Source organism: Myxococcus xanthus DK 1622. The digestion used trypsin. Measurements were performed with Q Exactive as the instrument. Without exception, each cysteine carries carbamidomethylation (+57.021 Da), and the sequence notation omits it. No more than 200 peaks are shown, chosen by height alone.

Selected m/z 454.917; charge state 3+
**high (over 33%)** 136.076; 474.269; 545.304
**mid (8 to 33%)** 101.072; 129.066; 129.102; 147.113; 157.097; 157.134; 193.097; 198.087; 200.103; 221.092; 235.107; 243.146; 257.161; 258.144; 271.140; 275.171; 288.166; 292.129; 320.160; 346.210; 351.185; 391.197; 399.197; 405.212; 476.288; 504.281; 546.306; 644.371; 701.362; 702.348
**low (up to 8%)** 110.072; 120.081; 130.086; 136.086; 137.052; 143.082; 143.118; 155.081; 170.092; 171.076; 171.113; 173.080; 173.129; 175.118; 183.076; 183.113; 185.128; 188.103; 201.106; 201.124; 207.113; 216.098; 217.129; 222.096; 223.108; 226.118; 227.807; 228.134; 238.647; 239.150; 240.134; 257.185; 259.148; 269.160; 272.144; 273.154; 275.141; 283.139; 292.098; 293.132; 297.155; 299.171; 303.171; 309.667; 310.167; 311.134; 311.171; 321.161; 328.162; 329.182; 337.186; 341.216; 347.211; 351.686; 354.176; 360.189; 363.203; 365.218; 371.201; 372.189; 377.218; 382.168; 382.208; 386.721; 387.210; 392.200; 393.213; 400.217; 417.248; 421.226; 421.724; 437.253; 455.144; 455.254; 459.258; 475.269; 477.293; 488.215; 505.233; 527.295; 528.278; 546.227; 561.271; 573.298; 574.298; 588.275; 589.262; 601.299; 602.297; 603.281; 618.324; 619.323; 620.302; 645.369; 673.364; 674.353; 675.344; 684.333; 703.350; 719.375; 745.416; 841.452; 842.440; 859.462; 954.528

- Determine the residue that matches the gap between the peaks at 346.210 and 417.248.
  Difference 71.038, in line with alanine (A) (residue mass 71.037).

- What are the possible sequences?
  VGYAINTVAGAAQK - firm

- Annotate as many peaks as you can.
  Imm-Q 101.072
AG internal 129.066
a2 129.102
y1-NH3 130.086
Imm-Y 136.076
AA internal 143.082
VA-CO internal 143.118
y1 147.113
b2 157.097
AI-CO internal 157.134
VA internal 171.113
TV-CO internal 173.129
TV-H2O internal 183.113
AI internal 185.128
NT-CO internal 188.103
GY-CO internal 193.097
NT-H2O internal 198.087
AQ internal 200.103
AQ internal iso1 201.106
TV internal 201.124
YA-CO internal 207.113
NT internal 216.098
GY internal 221.092
GY internal iso1 222.096
IN internal 228.134
YA internal 235.107
y2-H2O 257.161
y2-NH3 258.144
y2-NH3 iso1 259.148
AAQ internal 271.140
AAQ internal iso1 272.144
y6++ 273.154
y2 275.171
GYA internal 292.129
GYA internal iso1 293.132
AIN internal 299.171
b3 320.160
b3 iso1 321.161
GAAQ internal 328.162
y3-NH3 329.182
y3 346.210
y3 iso1 347.211
a4 363.203
b4 391.197
b4 iso1 392.200
y4-NH3 400.217
GYAI internal 405.212
y4 417.248
y9-H2O++ 421.226
y9-H2O++ iso1 421.724
y5 474.269
y5 iso1 475.269
a5 476.288
a5 iso1 477.293
b5 504.281
y6-NH3 528.278
y6 545.304
y6 iso1 546.306
b6-NH3 601.299
b6 618.324
b6 iso1 619.323
y7 644.371
y7 iso1 645.369
b7-H2O 701.362
b7-NH3 702.348
b7-NH3 iso1 703.350
b7 719.375
y8 745.416
y9-H2O 841.452
y9-NH3 842.440
y9 859.462
y10-H2O 954.528

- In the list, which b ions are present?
  b2, b3, b4, b5, b6 and b7.

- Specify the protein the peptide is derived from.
  Outer membrane beta-barrel domain-containing protein (MXAN_2540, Q1D9B4), residues 99 to 112.